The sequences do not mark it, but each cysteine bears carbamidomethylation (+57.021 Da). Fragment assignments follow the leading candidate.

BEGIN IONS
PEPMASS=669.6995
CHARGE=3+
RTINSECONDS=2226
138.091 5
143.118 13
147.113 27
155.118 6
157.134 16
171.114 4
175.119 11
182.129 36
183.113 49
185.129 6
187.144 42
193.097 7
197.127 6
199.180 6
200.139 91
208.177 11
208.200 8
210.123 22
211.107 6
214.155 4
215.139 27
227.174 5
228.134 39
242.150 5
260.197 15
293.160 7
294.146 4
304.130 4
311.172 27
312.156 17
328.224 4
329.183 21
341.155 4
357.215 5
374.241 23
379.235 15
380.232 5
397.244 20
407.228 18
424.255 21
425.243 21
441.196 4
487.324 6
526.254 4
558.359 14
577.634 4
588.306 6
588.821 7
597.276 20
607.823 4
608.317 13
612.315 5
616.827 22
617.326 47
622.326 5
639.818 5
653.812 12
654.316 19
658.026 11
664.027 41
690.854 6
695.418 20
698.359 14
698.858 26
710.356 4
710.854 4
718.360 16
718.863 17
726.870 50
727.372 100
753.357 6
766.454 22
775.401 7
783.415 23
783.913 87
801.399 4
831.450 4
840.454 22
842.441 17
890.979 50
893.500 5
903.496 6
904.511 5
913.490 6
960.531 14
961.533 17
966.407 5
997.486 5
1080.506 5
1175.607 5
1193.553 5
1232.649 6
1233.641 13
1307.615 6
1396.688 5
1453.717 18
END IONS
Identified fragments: 147.113 is y1; 260.197 is y2; 374.241 is y3; 487.324 is y4; 558.359 is y5; 695.418 is y6; 766.454 is y7; 960.531 is y9; 1232.649 is y12; 616.827 is y12^2+; 698.359 is y13^2+; 726.870 is y14^2+; 783.415 is y15^2+; 228.134 is b2; 329.183 is b3; 357.215 is y3-NH3; 607.823 is y12-H2O^2+; 608.317 is y12-NH3^2+; 718.360 is y14-NH3^2+; 210.123 is b2-H2O; 211.107 is b2-NH3; 311.172 is b3-H2O; 312.156 is b3-NH3; 424.255 is b4-H2O; 425.243 is b4-NH3; 612.315 is b12-H2O^2+; 200.139 is a2; 664.027 is p-NH3^3+; 328.224 is internal-TII; 718.863 is y14-NH3^2+ M+1; 961.533 is y9 M+1
Possible identities: {"QVTIIGYGSQGHAHALNLK": "very high, 99%"}
Modifications: none
Elemental formula: C89H143N27O26
Bonds covered: 14 of 18

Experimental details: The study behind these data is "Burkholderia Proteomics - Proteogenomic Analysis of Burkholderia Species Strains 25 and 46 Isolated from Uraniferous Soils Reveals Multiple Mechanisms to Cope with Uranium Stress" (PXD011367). Sample: Burkholderia sp. H5.7(2011). Sample conditions: strain: SRS-46; genome: SAMN08567954; material: cells; treatment: uranyl nitrate; dose: 1000 µM uranium; time: 1 day; medium: 4 M medium with 0.04% yeast extract. Digestion of the proteins employed trypsin. The measurements were made on Q Exactive.